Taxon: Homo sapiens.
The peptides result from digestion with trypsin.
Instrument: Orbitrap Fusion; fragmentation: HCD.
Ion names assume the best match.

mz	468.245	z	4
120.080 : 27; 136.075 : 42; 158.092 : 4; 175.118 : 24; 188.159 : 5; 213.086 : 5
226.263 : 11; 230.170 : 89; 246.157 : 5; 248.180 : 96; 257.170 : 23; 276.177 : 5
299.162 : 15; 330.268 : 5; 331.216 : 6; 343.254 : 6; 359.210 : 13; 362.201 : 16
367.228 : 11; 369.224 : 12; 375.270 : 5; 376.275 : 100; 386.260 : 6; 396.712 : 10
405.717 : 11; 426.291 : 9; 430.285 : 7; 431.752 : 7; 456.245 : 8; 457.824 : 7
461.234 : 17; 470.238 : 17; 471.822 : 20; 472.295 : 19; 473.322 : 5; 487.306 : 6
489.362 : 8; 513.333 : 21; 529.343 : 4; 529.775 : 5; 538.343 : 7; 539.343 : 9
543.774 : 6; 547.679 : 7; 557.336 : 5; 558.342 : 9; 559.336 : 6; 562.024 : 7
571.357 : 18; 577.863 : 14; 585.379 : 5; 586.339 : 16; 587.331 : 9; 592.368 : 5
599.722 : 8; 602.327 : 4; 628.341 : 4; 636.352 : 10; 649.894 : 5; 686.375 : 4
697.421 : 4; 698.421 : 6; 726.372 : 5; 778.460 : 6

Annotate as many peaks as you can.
{"376.28": "y1 +K(tmt)", "539.34": "y2 +Y", "586.34": "b4", "362.20": "b5++ +H", "405.72": "b6++ +S", "470.24": "b7++ +E", "543.77": "b8++ +F", "636.35": "y3-NH3", "396.71": "b6-H2O++", "461.23": "b7-H2O++", "558.34": "a4", "120.08": "immonium F", "136.08": "immonium Y", "230.17": "cleaved tag"}

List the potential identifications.
(tmt)-ADGLHSEFMNYK(tmt)
ID confidence: 99%

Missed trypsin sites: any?
No.

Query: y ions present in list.
y1 and y2.

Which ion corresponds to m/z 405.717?
The peak at m/z 405.717 is b6++: the first 6 residues (ADGLHS), charge 2+.